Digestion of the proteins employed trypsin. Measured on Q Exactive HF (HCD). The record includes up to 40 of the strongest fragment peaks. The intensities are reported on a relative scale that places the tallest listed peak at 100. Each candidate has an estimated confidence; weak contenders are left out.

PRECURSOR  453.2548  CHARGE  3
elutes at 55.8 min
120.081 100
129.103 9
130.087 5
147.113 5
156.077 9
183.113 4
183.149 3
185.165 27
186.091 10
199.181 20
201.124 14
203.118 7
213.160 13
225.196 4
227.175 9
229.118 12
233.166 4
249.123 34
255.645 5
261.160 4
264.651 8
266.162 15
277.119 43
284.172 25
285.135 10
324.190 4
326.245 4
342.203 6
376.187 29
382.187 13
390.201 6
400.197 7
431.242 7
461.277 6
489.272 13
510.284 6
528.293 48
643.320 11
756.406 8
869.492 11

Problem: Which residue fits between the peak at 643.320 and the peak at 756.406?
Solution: Gap of 113.086 observed, consistent with residue mass 113.084 for leucine or isoleucine (L/I).

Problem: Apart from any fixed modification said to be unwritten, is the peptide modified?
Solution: No, none to report.

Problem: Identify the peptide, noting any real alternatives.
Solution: {"FEVILIDPFHK": 0.99}

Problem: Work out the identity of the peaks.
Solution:
y1: 147.113
y2: 284.172
y3: 431.242
y4: 528.293
y4^2+: 264.651
y5: 643.320
y6: 756.406
y7: 869.492
b2: 277.119
b3: 376.187
b4: 489.272
y1-H2O: 129.103
y1-NH3: 130.087
y2-H2O: 266.162
y4-H2O: 510.284
a2: 249.123
a4: 461.277
int VI-CO: 185.165
int IL-CO: 199.181
int EV-CO: 201.124
int VI: 213.160
int IL: 227.175
int EV: 229.118
int FH: 285.135
int EVI-H2O: 324.190
int VIL: 326.245
int EVI: 342.203
int PFH: 382.187
imm. F: 120.081

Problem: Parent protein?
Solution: Large ribosomal subunit protein eL15 (Rpl15, Q9CZM2), residues 130 to 140.